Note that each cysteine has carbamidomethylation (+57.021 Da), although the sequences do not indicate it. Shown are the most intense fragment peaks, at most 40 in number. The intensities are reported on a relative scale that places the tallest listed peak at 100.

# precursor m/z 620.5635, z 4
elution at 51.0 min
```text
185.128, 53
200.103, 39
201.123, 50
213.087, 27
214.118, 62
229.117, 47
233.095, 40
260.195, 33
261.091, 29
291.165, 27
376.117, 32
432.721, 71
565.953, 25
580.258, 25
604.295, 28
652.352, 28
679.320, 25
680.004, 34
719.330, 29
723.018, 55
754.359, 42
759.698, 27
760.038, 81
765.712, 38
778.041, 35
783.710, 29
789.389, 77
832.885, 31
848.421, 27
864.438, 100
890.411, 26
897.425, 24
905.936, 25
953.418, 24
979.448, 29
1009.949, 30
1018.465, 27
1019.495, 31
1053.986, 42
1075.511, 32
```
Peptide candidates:
1. IAQENIDESGRQRHDLENNLK | 90%
Modified residues: none
Precursor error: +1.5 ppm
Matched intensity: 31%
Bonds covered: 7 of 20
Source protein: Myosin-4 (unc-54, P02566)
Position in protein: 1070-1090
Organism: Caenorhabditis elegans
Precursor neutral mass: 2478.225 Da
Identified fragments:
185.128,b2
260.195,y2
565.953,y14+++
604.295,y15+++
680.004,y17+++
723.018,y18+++
765.712,y19+++
789.389,y20+++
848.421,y14++
897.425,y15-NH3++
905.936,y15++
1019.495,y17++
1075.511,y18-NH3++

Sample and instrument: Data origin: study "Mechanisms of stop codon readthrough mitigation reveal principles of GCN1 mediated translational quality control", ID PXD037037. Species listed for the study: Caenorhabditis elegans and Homo sapiens. Protein digestion was performed with trypsin. Fragment spectra were generated by HCD and measured on Q Exactive HF.